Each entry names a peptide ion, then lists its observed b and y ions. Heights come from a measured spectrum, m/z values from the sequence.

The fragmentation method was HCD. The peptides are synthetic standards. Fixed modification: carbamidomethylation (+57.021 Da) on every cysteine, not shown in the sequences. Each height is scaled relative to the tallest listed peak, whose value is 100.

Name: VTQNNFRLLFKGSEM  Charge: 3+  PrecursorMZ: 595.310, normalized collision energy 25
mass_to_charge 150.058 i 6 ann y1
mass_to_charge 201.123 i 28 ann b2
mass_to_charge 329.182 i 2 ann b3
mass_to_charge 430.722 i 1 ann b7++
mass_to_charge 487.264 i 1 ann b8++
mass_to_charge 540.797 i 4 ann y9++
mass_to_charge 551.249 i 3 ann y5
mass_to_charge 614.331 i 5 ann y10++
mass_to_charge 671.353 i 8 ann y11++
mass_to_charge 698.318 i 8 ann y6
mass_to_charge 728.374 i 38 ann y12++
mass_to_charge 792.404 i 100 ann y13++
mass_to_charge 811.402 i 3 ann y7
mass_to_charge 817.936 i 3 ann b14++
mass_to_charge 842.927 i 76 ann y14++
mass_to_charge 924.486 i 1 ann y8

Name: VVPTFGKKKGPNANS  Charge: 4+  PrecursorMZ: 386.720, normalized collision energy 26
mass_to_charge 106.050 i 53 ann y1
mass_to_charge 199.144 i 100 ann b2
mass_to_charge 220.093 i 3 ann y2
mass_to_charge 408.222 i 5 ann y8++
mass_to_charge 416.895 i 7 ann y12+++
mass_to_charge 449.246 i 69 ann y13+++
mass_to_charge 480.277 i 2 ann b14+++
mass_to_charge 482.268 i 1 ann y14+++
mass_to_charge 500.780 i 2 ann y10++
mass_to_charge 574.315 i 13 ann y11++
mass_to_charge 624.838 i 18 ann y12++
mass_to_charge 673.365 i 5 ann y13++
mass_to_charge 687.342 i 2 ann y7

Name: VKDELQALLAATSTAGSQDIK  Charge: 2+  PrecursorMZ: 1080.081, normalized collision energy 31
mass_to_charge 147.113 i 40 ann y1
mass_to_charge 647.336 i 30 ann y6
mass_to_charge 718.373 i 25 ann y7
mass_to_charge 784.420 i 28 ann b7
mass_to_charge 897.504 i 41 ann b8
mass_to_charge 906.453 i 43 ann y9
mass_to_charge 1007.500 i 72 ann y10
mass_to_charge 1078.537 i 93 ann y11
mass_to_charge 1149.575 i 100 ann y12
mass_to_charge 1262.659 i 86 ann y13
mass_to_charge 1375.743 i 39 ann y14
mass_to_charge 1446.780 i 66 ann y15

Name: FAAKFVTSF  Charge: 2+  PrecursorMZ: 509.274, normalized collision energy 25
mass_to_charge 166.086 i 100 ann y1
mass_to_charge 219.113 i 19 ann b2
mass_to_charge 253.118 i 32 ann y2
mass_to_charge 290.150 i 2 ann b3
mass_to_charge 354.166 i 4 ann y3
mass_to_charge 383.218 i 1 ann b7++
mass_to_charge 418.245 i 4 ann b4
mass_to_charge 426.734 i 5 ann b8++
mass_to_charge 435.740 i 2 ann y8++
mass_to_charge 565.313 i 4 ann b5
mass_to_charge 600.303 i 2 ann y5
mass_to_charge 664.382 i 13 ann b6
mass_to_charge 728.398 i 5 ann y6
mass_to_charge 765.429 i 22 ann b7
mass_to_charge 799.435 i 38 ann y7
mass_to_charge 852.461 i 38 ann b8
mass_to_charge 870.472 i 14 ann y8

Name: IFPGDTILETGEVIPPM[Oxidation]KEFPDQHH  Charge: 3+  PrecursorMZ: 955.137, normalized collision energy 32
mass_to_charge 156.077 i 34 ann y1
mass_to_charge 261.160 i 15 ann b2
mass_to_charge 293.136 i 4 ann y2
mass_to_charge 421.194 i 10 ann y3
mass_to_charge 631.309 i 3 ann b6
mass_to_charge 633.274 i 18 ann y5
mass_to_charge 641.288 i 3 ann y10++
mass_to_charge 689.814 i 100 ann y11++
mass_to_charge 746.356 i 17 ann y12++
mass_to_charge 780.342 i 12 ann y6
mass_to_charge 888.922 i 5 ann y15++
mass_to_charge 939.446 i 8 ann y16++
mass_to_charge 1003.967 i 11 ann y17++
mass_to_charge 1060.510 i 17 ann y18++
mass_to_charge 1225.089 i 5 ann y21++
mass_to_charge 1281.568 i 11 ann y10
mass_to_charge 1302.126 i 9 ann y23++
mass_to_charge 1378.621 i 48 ann y11

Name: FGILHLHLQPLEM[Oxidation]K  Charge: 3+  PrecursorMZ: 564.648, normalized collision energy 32
mass_to_charge 147.113 i 13 ann y1
mass_to_charge 205.097 i 33 ann b2
mass_to_charge 294.148 i 40 ann y2
mass_to_charge 317.167 i 16 ann y5++
mass_to_charge 318.181 i 27 ann b3
mass_to_charge 409.737 i 18 ann b7++
mass_to_charge 423.191 i 10 ann y3
mass_to_charge 431.265 i 2 ann b4
mass_to_charge 437.739 i 1 ann y7++
mass_to_charge 466.279 i 12 ann b8++
mass_to_charge 506.268 i 10 ann y8++
mass_to_charge 530.309 i 32 ann b9++
mass_to_charge 536.275 i 7 ann y4
mass_to_charge 562.810 i 10 ann y9++
mass_to_charge 568.324 i 11 ann b5
mass_to_charge 578.835 i 5 ann b10++
mass_to_charge 631.340 i 32 ann y10++
mass_to_charge 633.328 i 100 ann y5
mass_to_charge 681.408 i 12 ann b6
mass_to_charge 687.882 i 36 ann y11++
mass_to_charge 699.898 i 5 ann b12++
mass_to_charge 761.386 i 5 ann y6
mass_to_charge 772.935 i 30 ann y13++
mass_to_charge 818.467 i 24 ann b7
mass_to_charge 874.470 i 11 ann y7
mass_to_charge 931.551 i 11 ann b8
mass_to_charge 1011.529 i 19 ann y8
mass_to_charge 1059.610 i 11 ann b9
mass_to_charge 1124.613 i 8 ann y9
mass_to_charge 1261.672 i 1 ann y10

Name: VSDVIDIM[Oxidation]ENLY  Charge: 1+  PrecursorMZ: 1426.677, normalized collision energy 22
mass_to_charge 401.203 i 2 ann b4
mass_to_charge 514.287 i 3 ann b5
mass_to_charge 629.314 i 11 ann b6
mass_to_charge 685.286 i 29 ann y5
mass_to_charge 742.398 i 19 ann b7
mass_to_charge 798.370 i 8 ann y6
mass_to_charge 889.434 i 17 ann b8
mass_to_charge 913.397 i 9 ann y7
mass_to_charge 1018.476 i 19 ann b9
mass_to_charge 1026.481 i 7 ann y8
mass_to_charge 1125.550 i 2 ann y9
mass_to_charge 1132.519 i 31 ann b10
mass_to_charge 1240.577 i 2 ann y10
mass_to_charge 1245.603 i 100 ann b11
mass_to_charge 1327.609 i 1 ann y11

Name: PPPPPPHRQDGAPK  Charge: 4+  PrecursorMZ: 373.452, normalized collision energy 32
mass_to_charge 147.113 i 17 ann y1
mass_to_charge 195.113 i 46 ann b2
mass_to_charge 244.166 i 81 ann y2
mass_to_charge 292.166 i 25 ann b3
mass_to_charge 368.197 i 19 ann y10+++
mass_to_charge 372.224 i 23 ann y4
mass_to_charge 386.209 i 8 ann y7++
mass_to_charge 389.218 i 44 ann b4
mass_to_charge 392.868 i 10 ann b11+++
mass_to_charge 400.548 i 39 ann y11+++
mass_to_charge 416.548 i 8 ann b12+++
mass_to_charge 432.898 i 51 ann y12+++
mass_to_charge 454.738 i 41 ann y8++
mass_to_charge 465.249 i 14 ann y13+++
mass_to_charge 503.265 i 97 ann y9++
mass_to_charge 551.791 i 100 ann y10++
mass_to_charge 588.799 i 8 ann b11++
mass_to_charge 600.318 i 84 ann y11++
mass_to_charge 648.844 i 17 ann y12++
mass_to_charge 771.411 i 6 ann y7
mass_to_charge 1005.522 i 11 ann y9
mass_to_charge 1102.575 i 6 ann y10

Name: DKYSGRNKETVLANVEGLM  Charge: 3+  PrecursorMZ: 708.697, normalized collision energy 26
mass_to_charge 150.058 i 47 ann y1
mass_to_charge 244.129 i 2 ann b2
mass_to_charge 263.142 i 12 ann y2
mass_to_charge 320.164 i 5 ann y3
mass_to_charge 407.193 i 1 ann b3
mass_to_charge 449.206 i 4 ann y4
mass_to_charge 494.225 i 1 ann b4
mass_to_charge 539.767 i 1 ann b9++
mass_to_charge 548.275 i 1 ann y5
mass_to_charge 590.291 i 1 ann b10++
mass_to_charge 639.826 i 4 ann b11++
mass_to_charge 662.318 i 6 ann y6
mass_to_charge 696.367 i 5 ann b12++
mass_to_charge 707.347 i 1 ann b6
mass_to_charge 731.886 i 6 ann b13++
mass_to_charge 733.355 i 1 ann y7
mass_to_charge 788.908 i 17 ann b14++
mass_to_charge 815.933 i 1 ann y15++
mass_to_charge 838.442 i 19 ann b15++
mass_to_charge 846.439 i 1 ann y8
mass_to_charge 859.449 i 1 ann y16++
mass_to_charge 902.963 i 30 ann b16++
mass_to_charge 931.474 i 100 ann b17++
mass_to_charge 940.980 i 4 ann y17++
mass_to_charge 988.016 i 42 ann b18++

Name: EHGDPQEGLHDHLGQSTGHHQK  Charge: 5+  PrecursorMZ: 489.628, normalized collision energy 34
mass_to_charge 147.113 i 23 ann y1
mass_to_charge 206.619 i 7 ann y3++
mass_to_charge 267.109 i 36 ann b2
mass_to_charge 268.609 i 6 ann b5++
mass_to_charge 275.171 i 14 ann y2
mass_to_charge 303.659 i 6 ann y5++
mass_to_charge 324.130 i 7 ann b3
mass_to_charge 332.638 i 5 ann b6++
mass_to_charge 354.183 i 6 ann y6++
mass_to_charge 397.699 i 15 ann y7++
mass_to_charge 412.230 i 28 ann y3
mass_to_charge 439.157 i 100 ann b4
mass_to_charge 448.885 i 9 ann y12+++
mass_to_charge 490.239 i 98 ann y9++
mass_to_charge 494.571 i 32 ann y13+++
mass_to_charge 508.227 i 6 ann b14+++
mass_to_charge 532.266 i 12 ann y14+++
mass_to_charge 536.210 i 21 ann b5
mass_to_charge 546.781 i 8 ann y10++
mass_to_charge 549.289 i 9 ann y4
mass_to_charge 551.273 i 31 ann y15+++
mass_to_charge 594.287 i 26 ann y16+++
mass_to_charge 606.311 i 23 ann y5
mass_to_charge 615.310 i 15 ann y11++
mass_to_charge 664.269 i 18 ann b6
mass_to_charge 672.824 i 16 ann y12++
mass_to_charge 707.358 i 16 ann y6
mass_to_charge 741.353 i 17 ann y13++
mass_to_charge 794.390 i 26 ann y7
mass_to_charge 979.470 i 14 ann y9

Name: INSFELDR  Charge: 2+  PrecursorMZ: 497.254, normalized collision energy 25
mass_to_charge 175.119 i 6 ann y1
mass_to_charge 228.134 i 40 ann b2
mass_to_charge 290.146 i 5 ann y2
mass_to_charge 315.166 i 9 ann b3
mass_to_charge 340.174 i 1 ann y5++
mass_to_charge 383.690 i 1 ann y6++
mass_to_charge 403.230 i 15 ann y3
mass_to_charge 440.712 i 4 ann y7++
mass_to_charge 462.235 i 1 ann b4
mass_to_charge 532.273 i 36 ann y4
mass_to_charge 591.277 i 1 ann b5
mass_to_charge 679.341 i 25 ann y5
mass_to_charge 704.361 i 1 ann b6
mass_to_charge 766.373 i 100 ann y6
mass_to_charge 819.388 i 1 ann b7
mass_to_charge 880.416 i 50 ann y7

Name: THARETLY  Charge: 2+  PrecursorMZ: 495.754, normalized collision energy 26
mass_to_charge 182.081 i 33 ann y1
mass_to_charge 239.114 i 52 ann b2
mass_to_charge 295.165 i 8 ann y2
mass_to_charge 298.151 i 1 ann b5++
mass_to_charge 310.151 i 5 ann b3
mass_to_charge 348.675 i 35 ann b6++
mass_to_charge 396.213 i 20 ann y3
mass_to_charge 405.217 i 60 ann b7++
mass_to_charge 445.230 i 62 ann y7++
mass_to_charge 466.252 i 2 ann b4
mass_to_charge 595.295 i 4 ann b5
mass_to_charge 681.357 i 10 ann y5
mass_to_charge 696.342 i 23 ann b6
mass_to_charge 752.394 i 100 ann y6
mass_to_charge 809.426 i 38 ann b7
mass_to_charge 889.453 i 3 ann y7